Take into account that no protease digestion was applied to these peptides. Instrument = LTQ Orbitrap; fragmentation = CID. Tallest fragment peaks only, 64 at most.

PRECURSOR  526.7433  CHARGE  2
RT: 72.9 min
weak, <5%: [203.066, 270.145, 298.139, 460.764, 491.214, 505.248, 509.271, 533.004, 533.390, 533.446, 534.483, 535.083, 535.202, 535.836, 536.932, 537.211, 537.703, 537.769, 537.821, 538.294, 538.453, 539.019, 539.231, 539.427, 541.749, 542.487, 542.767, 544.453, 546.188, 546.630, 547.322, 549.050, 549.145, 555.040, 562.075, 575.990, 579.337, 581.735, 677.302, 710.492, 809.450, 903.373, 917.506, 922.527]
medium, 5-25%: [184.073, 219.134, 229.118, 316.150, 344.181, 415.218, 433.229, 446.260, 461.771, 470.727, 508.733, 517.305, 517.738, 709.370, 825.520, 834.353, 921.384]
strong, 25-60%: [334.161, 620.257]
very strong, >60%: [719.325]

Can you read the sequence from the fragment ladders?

The neutral mass of the precursor (m/z 526.7433, 2+) is 1051.472 Da.

The y-ion series, read from the C-terminus, with a start of 19.018 (water plus a proton):
y2 219.134: +200.116 = a gap that could be L/I + S, or T + V
y3 334.161: +115.027 = D
y4 433.229: +99.068 = V
y6 677.302: +244.073 = a gap that could be D + E, or M(+15.99) + P
Spacing between the final y ion and MH+: 375.18 = a stretch of undetermined residues

b series, read from the N-terminus, beginning at a proton (1.007):
b2 229.118: +228.111 = a gap that could be D + L/I, or E + V, or M + P
b4 491.214: +262.096 = a gap that could be D + F, or M + M
b5 620.257: +129.043 = E
b6 719.325: +99.068 = V
b7 834.353: +115.028 = D
b8 921.384: +87.031 = S
Remaining mass between the last b ion and MH+ - H2O: 113.08 = L/I

The complement of y 677.302 lies 147.07 from b 229.118: F
The complement of y 677.302 lies 115.03 from b 491.214: D

Sequence with mass gaps: [gap 228.111]FDEVDSL. Any L could be I.

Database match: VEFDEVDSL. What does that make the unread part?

VE accounts for the 228.111 gap (calc. 228.111).
Peptide mass: 1051.471 Da (calculated).

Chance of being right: 99%
Peak annotations: 203.07 (DS internal), 219.13 (y2), 229.12 (b2), 316.15 (y3-H2O), 334.16 (y3), 415.22 (y4-H2O), 433.23 (y4), 491.21 (b4), 517.74 (precursor-H2O^2+), 620.26 (b5), 677.30 (y6), 719.33 (b6), 834.35 (b7), 903.37 (b8-H2O), 921.38 (b8)